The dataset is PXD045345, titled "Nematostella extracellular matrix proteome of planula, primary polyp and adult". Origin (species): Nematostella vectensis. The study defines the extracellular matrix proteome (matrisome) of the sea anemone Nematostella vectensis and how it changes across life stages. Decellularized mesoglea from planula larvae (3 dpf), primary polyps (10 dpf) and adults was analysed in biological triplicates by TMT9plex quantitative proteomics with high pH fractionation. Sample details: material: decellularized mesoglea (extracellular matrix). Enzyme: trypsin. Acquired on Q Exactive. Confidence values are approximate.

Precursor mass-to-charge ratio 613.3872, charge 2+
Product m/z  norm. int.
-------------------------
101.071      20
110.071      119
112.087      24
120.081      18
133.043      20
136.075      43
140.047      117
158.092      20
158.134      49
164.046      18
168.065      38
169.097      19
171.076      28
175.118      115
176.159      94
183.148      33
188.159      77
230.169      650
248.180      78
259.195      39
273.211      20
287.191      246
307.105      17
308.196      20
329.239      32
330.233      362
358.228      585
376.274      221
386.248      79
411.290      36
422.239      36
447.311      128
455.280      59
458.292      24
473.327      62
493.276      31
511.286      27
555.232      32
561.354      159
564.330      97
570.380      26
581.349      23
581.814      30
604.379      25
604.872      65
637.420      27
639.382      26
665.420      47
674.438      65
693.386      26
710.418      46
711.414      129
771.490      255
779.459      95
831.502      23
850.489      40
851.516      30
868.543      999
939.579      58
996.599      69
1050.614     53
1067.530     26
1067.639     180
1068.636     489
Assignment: [TMT6plex]-GAPPLNAK[TMT6plex] (0.99)
Mods: a TMT 6/10/11-plex tag on the N-terminus and a TMT 6/10/11-plex tag on K8
Elemental formula: C50[13C]8H98N12[15N]2O14
Precursor error: +0.2 ppm
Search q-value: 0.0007
Taxon: Nematostella vectensis
Observed mass: 1224.760 Da
Ion assignments: 376.274 = y1 +K[TMT6plex], 447.311 = y2 +A, 561.354 = y3 +N, 674.438 = y4 +L, 771.490 = y5 +P, 386.248 = y5^2+, 868.543 = y6 +P, 939.579 = y7 +A, 287.191 = b1 +[TMT6plex]-G, 358.228 = b2 +A, 455.280 = b3 +P, 665.420 = b5 +PL, 779.459 = b6 +N, 850.489 = b7 +A, 851.516 = y6-NH3, 259.195 = a1, 330.233 = a2, 637.420 = a5, 604.379 = prec-H2O^2+, 604.872 = prec-NH3^2+, 169.097 = int(AP), 308.196 = int(PPL), 422.239 = int(PPLN), 493.276 = int(PPLNA), 230.169 = intact tag